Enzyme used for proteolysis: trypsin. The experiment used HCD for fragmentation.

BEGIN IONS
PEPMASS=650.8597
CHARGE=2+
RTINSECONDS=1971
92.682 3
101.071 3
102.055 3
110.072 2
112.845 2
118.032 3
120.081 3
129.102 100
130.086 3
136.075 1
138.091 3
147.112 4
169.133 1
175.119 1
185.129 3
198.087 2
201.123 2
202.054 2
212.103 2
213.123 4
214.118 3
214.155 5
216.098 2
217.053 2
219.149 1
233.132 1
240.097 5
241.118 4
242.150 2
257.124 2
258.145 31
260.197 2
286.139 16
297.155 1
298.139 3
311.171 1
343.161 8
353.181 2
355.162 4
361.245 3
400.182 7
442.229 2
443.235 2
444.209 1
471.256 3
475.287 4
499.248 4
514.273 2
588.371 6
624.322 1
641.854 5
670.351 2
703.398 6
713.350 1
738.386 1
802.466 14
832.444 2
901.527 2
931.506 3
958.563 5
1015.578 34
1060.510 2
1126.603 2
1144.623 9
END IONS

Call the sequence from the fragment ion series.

For precursor m/z 650.8597 and charge 2+: neutral mass 1299.705 Da.

Series: y; read from: C-terminus; start: water plus a proton (19.018):
y1 147.112: +128.094 = K
y2 260.197: +113.085 = L/I
y3 361.245: +101.048 = T
y4 475.287: +114.042 = N
y5 588.371: +113.084 = L/I
y6 703.398: +115.027 = D
y7 802.466: +99.068 = V
y8 901.527: +99.061 = V
y9 958.563: +57.036 = G
y10 1015.578: +57.015 = G
y11 1144.623: +129.045 = E
Interval from the last y ion to the full peptide (MH+): 156.09 = V with the terminal +57.02

b series, reading in from the N-terminus, initial value a proton (1.007):
b2 286.139: +285.132 = a mass that would fit E + R, or V + W
b3 343.161: +57.022 = G
b4 400.182: +57.021 = G
b5 499.248: +99.066 = V
b7 713.350: +214.102 = a mass that would fit D + V

Peptide match (cam)-VEGGVVDLNTLK; calc. mass 1299.703 Da. The steps do not tell L from I, so the letters chosen there are not shown by the ladders.

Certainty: fairly high
Peaks accounted for: immonium E (102.055), a1 (129.102), y1-17 (130.086), y1 (147.112), NT-18 internal (198.087), GGV internal (214.118), NT internal (216.098), a2 (258.145), y2 (260.197), b2 (286.139), b3 (343.161), y3 (361.245), b4 (400.182), VDLN internal (442.229), DLNT internal (444.209), a5 (471.256), y4 (475.287), b5 (499.248), y5 (588.371), precursor-18^2 (641.854), y6 (703.398), b7 (713.350), y7 (802.466), y8 (901.527), y9 (958.563), y10 (1015.578), y11-18 (1126.603), y11 (1144.623)